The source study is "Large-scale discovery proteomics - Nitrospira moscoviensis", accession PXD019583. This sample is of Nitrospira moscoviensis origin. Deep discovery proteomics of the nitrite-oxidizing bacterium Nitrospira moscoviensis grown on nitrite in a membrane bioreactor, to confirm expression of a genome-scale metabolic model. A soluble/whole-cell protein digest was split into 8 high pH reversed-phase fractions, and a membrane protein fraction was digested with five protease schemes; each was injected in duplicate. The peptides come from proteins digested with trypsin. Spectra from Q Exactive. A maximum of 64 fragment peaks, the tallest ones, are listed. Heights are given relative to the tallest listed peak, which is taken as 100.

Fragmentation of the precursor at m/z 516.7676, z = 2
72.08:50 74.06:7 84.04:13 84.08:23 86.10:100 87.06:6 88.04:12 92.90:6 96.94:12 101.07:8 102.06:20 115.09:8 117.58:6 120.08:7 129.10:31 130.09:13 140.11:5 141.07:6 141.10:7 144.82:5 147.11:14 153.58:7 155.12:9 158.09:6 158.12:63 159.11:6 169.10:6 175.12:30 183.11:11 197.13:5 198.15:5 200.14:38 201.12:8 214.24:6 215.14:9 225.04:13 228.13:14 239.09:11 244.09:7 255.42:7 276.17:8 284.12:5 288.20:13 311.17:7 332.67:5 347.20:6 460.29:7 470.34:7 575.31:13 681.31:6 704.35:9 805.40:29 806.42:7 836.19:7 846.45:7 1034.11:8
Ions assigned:
86.10,L/I immonium
200.14,a2
175.12,y1
805.40,y7
102.06,E immonium
228.13,b2
575.31,y5
84.04,E-H2O immonium
88.04,D immonium
704.35,y6
74.06,T immonium
460.29,y4
311.17,b3-H2O
347.20,y3
158.09,y1-NH3
87.06,a1
Assignment: NLTEDLTAR
Match confidence: 0.99
Modified residues: none | Calculated mass: 1031.5247 Da | Intensity explained: 41% | Cleavages seen: 6 of 8 | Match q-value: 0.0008 | Measured neutral mass: 1031.521 Da | Order not fixed by the main ion series: N1-L2, T7-A8